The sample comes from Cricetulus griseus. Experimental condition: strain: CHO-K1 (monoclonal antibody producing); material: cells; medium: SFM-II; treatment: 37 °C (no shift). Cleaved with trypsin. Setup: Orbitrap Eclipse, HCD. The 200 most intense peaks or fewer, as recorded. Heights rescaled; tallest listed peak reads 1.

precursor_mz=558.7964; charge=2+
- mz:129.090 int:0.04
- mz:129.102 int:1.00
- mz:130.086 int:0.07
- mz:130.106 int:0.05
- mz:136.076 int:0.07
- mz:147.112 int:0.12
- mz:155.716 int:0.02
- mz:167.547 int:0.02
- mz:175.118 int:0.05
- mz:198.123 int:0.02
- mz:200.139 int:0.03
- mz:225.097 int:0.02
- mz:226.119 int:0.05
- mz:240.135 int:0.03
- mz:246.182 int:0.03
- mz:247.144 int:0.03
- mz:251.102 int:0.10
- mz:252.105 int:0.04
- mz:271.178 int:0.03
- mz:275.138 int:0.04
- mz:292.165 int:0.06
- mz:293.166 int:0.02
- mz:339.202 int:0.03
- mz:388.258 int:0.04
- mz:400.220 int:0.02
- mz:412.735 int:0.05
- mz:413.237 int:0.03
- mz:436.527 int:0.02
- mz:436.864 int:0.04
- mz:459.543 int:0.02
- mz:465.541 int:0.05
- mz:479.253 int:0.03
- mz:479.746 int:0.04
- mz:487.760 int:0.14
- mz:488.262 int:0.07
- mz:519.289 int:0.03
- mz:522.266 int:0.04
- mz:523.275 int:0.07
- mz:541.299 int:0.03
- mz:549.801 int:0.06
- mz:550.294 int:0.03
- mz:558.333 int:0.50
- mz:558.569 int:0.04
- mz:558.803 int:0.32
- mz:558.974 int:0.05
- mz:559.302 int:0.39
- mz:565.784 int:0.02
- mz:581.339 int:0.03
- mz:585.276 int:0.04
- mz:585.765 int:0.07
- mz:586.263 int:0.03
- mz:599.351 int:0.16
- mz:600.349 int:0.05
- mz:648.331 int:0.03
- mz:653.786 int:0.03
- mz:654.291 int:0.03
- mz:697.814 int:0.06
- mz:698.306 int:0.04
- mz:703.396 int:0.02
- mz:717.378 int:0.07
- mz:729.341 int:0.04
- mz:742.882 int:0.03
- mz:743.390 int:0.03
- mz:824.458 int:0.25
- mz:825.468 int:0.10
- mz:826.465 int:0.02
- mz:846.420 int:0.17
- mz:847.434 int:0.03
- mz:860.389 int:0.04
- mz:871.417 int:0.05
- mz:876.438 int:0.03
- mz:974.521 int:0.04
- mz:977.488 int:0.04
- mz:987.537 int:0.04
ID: AAKEDVDAAVK [99%]
Modified residues: none; Elemental formula: C47H81N13O18; Precursor error: -3.6 ppm; Cleavages seen: 7 of 10; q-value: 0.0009; Observed mass: 1115.578 Da; Order not shown by the fragments: D5-D7
Assigned peaks: 129.102: y(1)-H2O, 130.086: y(1)-NH3, 130.106: y(1)-H2O M+1, 147.112: y(1), 246.182: y(2), 271.178: b(3), 388.258: y(4), 400.220: b(4), 479.253: y(9)-NH3 2+, 487.760: y(9) 2+, 488.262: y(9) 2+ M+1, 523.275: y(10) 2+, 549.801: parent-H2O 2+, 550.294: parent-NH3 2+, 558.803: parent 2+, 559.302: parent 2+ M+1, 717.378: y(7), 729.341: b(7), 846.420: y(8), 871.417: b(9), 974.521: y(9)